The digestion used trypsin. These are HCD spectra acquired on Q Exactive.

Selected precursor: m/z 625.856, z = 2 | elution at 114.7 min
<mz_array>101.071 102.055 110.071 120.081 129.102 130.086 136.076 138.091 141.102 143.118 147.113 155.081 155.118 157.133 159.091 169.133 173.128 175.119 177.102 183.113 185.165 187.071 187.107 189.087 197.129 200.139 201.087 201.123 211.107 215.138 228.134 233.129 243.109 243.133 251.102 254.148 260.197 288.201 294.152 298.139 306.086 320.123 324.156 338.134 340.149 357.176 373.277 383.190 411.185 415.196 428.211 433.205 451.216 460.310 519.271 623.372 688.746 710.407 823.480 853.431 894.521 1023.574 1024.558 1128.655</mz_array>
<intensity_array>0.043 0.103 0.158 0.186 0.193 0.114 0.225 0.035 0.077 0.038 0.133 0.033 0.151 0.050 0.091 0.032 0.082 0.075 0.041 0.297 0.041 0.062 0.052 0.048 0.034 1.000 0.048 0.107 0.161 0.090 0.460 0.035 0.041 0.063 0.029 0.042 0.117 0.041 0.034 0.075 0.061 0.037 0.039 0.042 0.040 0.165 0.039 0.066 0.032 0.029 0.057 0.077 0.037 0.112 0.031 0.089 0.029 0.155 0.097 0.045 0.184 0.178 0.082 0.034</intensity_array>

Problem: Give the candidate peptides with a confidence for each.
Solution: {"NLEALSYSLLK": 0.99}

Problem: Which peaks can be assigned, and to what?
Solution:
  102.055 imm E
  129.102 y(1)-H2O
  130.086 y(1)-NH3
  136.076 imm Y
  147.113 y(1)
  173.128 internal LS-CO
  183.113 internal LS-H2O
  200.139 a(2)
  201.087 internal EA
  201.123 internal LS
  211.107 b(2)-NH3
  215.138 internal LE-CO
  228.134 b(2)
  243.133 internal LE
  251.102 internal SY
  260.197 y(2)
  320.123 internal SYS-H2O
  338.134 internal SYS
  340.149 b(3)-NH3
  357.176 b(3)
  373.277 y(3)
  411.185 b(4)-NH3
  428.211 b(4)
  451.216 internal LSYS
  460.310 y(4)
  623.372 y(5)
  710.407 y(6)
  823.480 y(7)
  894.521 y(8)
  1023.574 y(9)

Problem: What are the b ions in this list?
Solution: b2, b3 and b4.

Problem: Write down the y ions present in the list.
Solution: y1, y2, y3, y4, y5, y6, y7, y8 and y9.

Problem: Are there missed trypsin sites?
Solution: None present.

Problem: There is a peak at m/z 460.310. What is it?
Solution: The peak at m/z 460.310 is y(4): the last 4 residues (SLLK), charge 1+.